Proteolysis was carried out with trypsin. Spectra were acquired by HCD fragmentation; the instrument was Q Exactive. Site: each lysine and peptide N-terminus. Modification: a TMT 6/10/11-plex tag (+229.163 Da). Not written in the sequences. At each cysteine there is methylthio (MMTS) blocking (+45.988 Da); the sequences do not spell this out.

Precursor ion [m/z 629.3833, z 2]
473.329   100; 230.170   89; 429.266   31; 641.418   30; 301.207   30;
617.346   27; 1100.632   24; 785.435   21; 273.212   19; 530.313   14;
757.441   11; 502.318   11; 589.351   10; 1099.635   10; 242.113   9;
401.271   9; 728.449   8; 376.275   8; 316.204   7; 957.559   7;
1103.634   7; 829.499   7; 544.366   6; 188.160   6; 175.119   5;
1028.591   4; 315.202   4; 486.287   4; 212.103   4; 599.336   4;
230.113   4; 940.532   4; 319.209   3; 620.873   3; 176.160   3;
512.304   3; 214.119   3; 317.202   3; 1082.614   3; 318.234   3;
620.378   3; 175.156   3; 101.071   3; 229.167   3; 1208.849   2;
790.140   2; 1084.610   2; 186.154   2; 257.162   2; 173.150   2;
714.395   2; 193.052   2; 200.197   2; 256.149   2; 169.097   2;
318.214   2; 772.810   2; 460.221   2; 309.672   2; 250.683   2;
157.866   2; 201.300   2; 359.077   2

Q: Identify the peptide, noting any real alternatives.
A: AQTSPAPK
Reliability: 0.99

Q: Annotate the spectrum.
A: 101.071: imm Q; 169.097: internal PA; 212.103: internal QT-H2O; 230.113: internal QT; 230.170: tag ion; 273.212: a1; 301.207: b1; 376.275: y1; 401.271: a2; 429.266: b2; 473.329: y2; 502.318: a3; 512.304: b3-H2O; 530.313: b3; 544.366: y3; 589.351: a4; 599.336: b4-H2O; 617.346: b4; 620.378: prec-H2O++; 620.873: prec-NH3++; 641.418: y4; 714.395: b5; 728.449: y5; 757.441: a6; 785.435: b6; 829.499: y6; 940.532: y7-NH3; 957.559: y7

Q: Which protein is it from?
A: ATP synthase subunit beta (ATP5F1B, G1SQA8), residues 48 to 55.

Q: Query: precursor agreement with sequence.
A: By calculation the m/z is 629.3820, which means an error of +2.1 ppm.

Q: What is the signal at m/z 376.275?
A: m/z 376.275 is identified as y1, representing the last residue (K), charge 1+.

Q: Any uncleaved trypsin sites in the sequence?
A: There are none.